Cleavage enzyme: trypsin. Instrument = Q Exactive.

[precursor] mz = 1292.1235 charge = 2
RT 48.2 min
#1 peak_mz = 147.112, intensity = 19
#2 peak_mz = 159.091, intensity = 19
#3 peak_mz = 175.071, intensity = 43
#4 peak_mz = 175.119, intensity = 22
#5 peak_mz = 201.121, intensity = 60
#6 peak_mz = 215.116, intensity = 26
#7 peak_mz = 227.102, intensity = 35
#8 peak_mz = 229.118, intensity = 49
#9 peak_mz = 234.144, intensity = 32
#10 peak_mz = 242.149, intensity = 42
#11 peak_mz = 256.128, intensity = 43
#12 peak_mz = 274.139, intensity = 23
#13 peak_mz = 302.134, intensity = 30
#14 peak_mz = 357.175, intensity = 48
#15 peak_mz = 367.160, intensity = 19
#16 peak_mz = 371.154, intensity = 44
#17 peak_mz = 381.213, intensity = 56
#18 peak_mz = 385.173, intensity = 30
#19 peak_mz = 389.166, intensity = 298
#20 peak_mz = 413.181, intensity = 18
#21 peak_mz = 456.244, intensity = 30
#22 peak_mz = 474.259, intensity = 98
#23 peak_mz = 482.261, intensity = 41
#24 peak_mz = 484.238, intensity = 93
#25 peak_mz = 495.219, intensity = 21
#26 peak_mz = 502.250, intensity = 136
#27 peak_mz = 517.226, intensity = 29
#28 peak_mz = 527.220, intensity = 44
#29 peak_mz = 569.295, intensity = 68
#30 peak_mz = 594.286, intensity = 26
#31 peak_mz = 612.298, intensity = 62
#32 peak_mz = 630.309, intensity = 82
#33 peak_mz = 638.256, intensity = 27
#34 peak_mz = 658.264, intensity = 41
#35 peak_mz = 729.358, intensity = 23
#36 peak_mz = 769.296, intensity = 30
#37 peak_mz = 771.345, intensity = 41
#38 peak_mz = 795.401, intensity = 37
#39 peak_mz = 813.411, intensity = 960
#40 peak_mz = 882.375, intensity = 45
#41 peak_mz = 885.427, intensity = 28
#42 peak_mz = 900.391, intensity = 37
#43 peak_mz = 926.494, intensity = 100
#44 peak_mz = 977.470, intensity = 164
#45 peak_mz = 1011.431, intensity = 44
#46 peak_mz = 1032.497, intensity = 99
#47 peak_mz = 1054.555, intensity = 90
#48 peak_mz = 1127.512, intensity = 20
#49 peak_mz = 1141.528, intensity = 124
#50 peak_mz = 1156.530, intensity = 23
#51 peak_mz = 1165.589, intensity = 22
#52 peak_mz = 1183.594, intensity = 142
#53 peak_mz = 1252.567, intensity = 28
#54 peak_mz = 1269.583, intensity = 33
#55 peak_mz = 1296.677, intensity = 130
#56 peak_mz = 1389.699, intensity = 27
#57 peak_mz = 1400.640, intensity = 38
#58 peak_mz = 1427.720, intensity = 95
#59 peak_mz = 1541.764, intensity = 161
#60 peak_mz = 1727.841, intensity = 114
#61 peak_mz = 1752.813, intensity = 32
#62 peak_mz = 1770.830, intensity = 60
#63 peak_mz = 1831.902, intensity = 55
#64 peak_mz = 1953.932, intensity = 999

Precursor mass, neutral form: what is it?
That works out to 2582.232 Da: (m/z − 1.00728) × 2.

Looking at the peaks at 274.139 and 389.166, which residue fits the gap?
A gap of 115.027 fits aspartate (D), residue mass 115.027.

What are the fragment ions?
147.112 y1 +K
234.144 y2 +S
381.213 y3 +F
482.261 y4 +T
569.295 y5 +S
813.411 y7 +PF
926.494 y8 +I
1054.555 y9 +Q
1183.594 y10 +E
1296.677 y11 +L
1427.720 y12 +M
1541.764 y13 +N
1727.841 y14 +W
1953.932 y16 +PE
977.470 y16++
175.071 b2 +SS
274.139 b3 +V
389.166 b4 +D
502.250 b5 +I
630.309 b6 +Q
1156.530 b10
1400.640 b12 +ML
1770.830 b15 +EQI
795.401 y7-H2O
1165.589 y10-H2O
1032.497 y17-H2O++
256.128 b3-H2O
371.154 b4-H2O
484.238 b5-H2O
612.298 b6-H2O
1752.813 b15-H2O
201.121 internal DI-CO
227.102 internal PE
229.118 internal DI
242.149 internal IQ
302.134 internal SVD
357.175 internal DIQ
413.181 internal PEW
456.244 internal VDIQ
527.220 internal PEWN
658.264 internal PEWNM
771.345 internal PEWNML
159.091 imm W

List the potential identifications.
{"SSVDIQPEWNMLEQIPFSTFSK": 0.99}

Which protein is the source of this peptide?
Eukaryotic translation initiation factor 3 subunit D (TIF3D1, P56820), residues 183 to 204 (not unique: other genes encoding it, 4).

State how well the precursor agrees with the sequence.
Using the theoretical m/z of 1292.1254, one obtains an error of -1.5 ppm.

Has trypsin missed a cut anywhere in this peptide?
Missed cleavages: none.

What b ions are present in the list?
b2, b3, b4, b5, b6, b10, b12 and b15.